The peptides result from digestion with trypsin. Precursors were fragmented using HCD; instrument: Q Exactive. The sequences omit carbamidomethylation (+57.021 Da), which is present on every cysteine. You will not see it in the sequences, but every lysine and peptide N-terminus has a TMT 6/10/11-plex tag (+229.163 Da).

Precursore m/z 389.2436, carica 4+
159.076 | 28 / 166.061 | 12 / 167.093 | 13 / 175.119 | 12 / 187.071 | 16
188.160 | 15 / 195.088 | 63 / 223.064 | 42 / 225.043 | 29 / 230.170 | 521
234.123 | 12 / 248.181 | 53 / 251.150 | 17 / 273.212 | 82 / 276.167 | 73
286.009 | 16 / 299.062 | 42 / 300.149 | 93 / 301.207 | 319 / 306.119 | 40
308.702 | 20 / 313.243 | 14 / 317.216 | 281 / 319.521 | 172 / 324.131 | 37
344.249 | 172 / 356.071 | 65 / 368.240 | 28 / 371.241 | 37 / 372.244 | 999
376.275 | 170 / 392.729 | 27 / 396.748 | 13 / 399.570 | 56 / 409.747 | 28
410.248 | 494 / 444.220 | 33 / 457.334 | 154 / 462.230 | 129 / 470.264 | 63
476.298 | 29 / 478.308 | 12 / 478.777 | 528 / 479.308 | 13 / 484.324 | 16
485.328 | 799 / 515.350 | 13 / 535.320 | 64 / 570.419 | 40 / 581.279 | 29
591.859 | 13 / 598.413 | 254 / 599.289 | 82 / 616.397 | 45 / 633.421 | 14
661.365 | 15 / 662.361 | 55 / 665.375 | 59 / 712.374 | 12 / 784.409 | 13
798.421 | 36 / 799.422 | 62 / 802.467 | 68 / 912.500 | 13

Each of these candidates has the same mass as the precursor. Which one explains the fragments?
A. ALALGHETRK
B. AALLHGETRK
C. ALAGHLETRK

AALLHGETRK, listed as B.

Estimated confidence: confident
Assignments: internal GE-CO (159.076), internal HG-CO (167.093), internal GE (187.071), internal HG (195.088), whole tag (230.170), internal LH (251.150), a1 (273.212), b1 (301.207), internal HGE-H2O (306.119), y3-NH3++ (308.702), y3++ (317.216), y6+++ (319.521), internal HGE (324.131), a2 (344.249), b5++ (368.240), b2 (372.244), y1 (376.275), b6++ (396.748), y5++ (410.248), internal GETR (444.220), a3 (457.334), y6-NH3++ (470.264), y6++ (478.777), b3 (485.328), y2-NH3 (515.350), y7++ (535.320), a4 (570.419), y8++ (591.859), b4 (598.413), y3-NH3 (616.397), y3 (633.421), y5-NH3 (802.467)